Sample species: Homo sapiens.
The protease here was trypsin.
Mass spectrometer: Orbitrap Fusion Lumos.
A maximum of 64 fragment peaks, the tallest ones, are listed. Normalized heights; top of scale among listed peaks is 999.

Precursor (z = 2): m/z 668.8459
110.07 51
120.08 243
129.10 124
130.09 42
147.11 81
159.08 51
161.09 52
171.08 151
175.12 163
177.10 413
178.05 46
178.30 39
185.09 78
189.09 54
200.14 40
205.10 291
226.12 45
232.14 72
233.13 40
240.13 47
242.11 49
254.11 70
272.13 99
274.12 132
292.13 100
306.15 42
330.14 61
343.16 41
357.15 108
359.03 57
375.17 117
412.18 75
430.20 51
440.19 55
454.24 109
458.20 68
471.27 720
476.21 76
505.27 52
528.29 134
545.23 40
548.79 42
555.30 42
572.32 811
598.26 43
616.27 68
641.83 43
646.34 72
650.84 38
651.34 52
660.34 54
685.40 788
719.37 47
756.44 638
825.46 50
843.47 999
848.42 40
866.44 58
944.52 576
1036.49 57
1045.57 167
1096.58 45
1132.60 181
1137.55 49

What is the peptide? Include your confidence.
  GFSTTSAITPAAGR: 99%

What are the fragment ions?
- imm F, 120.08
- int SA, 159.08
- int ST-CO, 161.09
- int ST-H2O, 171.08
- y1, 175.12
- a2, 177.10
- int ST, 189.09
- b2, 205.10
- y2, 232.14
- int PAA, 240.13
- b3-H2O, 274.12
- b3, 292.13
- b4-H2O, 375.17
- y5-NH3, 454.24
- y5, 471.27
- b5-H2O, 476.21
- y6, 572.32
- y7, 685.40
- y8, 756.44
- y9-H2O, 825.46
- y9, 843.47
- b9-H2O, 848.42
- y10, 944.52
- y11, 1045.57
- y12, 1132.60

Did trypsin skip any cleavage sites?
None present.

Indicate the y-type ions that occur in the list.
y1, y2, y5, y6, y7, y8, y9, y10, y11 and y12.